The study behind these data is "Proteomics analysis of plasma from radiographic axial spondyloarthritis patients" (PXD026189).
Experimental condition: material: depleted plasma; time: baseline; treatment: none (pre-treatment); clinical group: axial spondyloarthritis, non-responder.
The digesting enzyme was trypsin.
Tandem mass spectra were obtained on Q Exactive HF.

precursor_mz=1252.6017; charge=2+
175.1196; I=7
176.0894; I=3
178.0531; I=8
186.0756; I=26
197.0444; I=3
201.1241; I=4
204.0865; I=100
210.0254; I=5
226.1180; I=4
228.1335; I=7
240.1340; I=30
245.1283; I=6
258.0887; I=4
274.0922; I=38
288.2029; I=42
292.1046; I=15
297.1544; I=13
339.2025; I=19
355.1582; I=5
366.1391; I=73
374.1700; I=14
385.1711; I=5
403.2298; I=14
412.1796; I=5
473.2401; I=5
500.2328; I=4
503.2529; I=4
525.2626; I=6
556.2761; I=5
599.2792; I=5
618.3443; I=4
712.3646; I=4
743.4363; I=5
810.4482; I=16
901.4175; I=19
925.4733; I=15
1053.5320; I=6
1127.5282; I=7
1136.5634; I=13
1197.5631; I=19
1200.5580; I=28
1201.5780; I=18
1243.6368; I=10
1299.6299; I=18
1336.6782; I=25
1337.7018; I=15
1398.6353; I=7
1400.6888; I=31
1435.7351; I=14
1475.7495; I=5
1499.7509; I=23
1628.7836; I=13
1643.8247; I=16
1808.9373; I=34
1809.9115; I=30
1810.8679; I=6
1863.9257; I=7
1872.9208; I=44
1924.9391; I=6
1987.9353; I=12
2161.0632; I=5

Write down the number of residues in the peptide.
21 amino acid residues.

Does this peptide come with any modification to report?
Yes (carbamidomethylation on C3 and oxidation on M13).

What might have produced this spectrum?
GIC[Carbamidomethyl]VADPYEVTVM[Oxidation]QDFFIDLR - confident, 99%

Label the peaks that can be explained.
175.12 y1, 288.20 y2, 403.23 y3, 810.45 y6, 925.47 y7, 1053.53 y8, 1136.56 y9-CH4SO, 1200.56 y9, 1299.63 y10, 1336.68 y11-CH4SO, 1400.69 y11, 1499.75 y12, 1628.78 y13